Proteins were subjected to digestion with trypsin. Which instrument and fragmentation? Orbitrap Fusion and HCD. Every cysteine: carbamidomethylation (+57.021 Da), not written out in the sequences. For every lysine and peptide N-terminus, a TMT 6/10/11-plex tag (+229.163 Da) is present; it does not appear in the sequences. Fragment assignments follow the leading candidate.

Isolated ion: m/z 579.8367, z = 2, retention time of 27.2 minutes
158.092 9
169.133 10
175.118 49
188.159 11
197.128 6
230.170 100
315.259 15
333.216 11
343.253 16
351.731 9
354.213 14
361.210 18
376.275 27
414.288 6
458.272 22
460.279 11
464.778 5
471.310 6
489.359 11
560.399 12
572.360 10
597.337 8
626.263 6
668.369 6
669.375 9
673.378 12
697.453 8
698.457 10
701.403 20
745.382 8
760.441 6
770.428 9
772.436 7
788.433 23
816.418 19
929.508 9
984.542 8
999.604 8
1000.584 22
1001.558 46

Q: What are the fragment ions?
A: y1 = 175.12; y4 = 458.27; y7 = 745.38; y8 = 816.42; b1 = 343.25; b2 = 414.29; b3 = 471.31; b4 = 572.36; b5 = 701.40; b6 = 788.43; y1-NH3 = 158.09; y3-NH3 = 354.21; b6-H2O = 770.43; a1 = 315.26; a6 = 760.44; intact tag = 230.17

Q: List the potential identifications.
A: LAGTESPVR
Posterior probability: 99%

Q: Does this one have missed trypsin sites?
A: None were missed.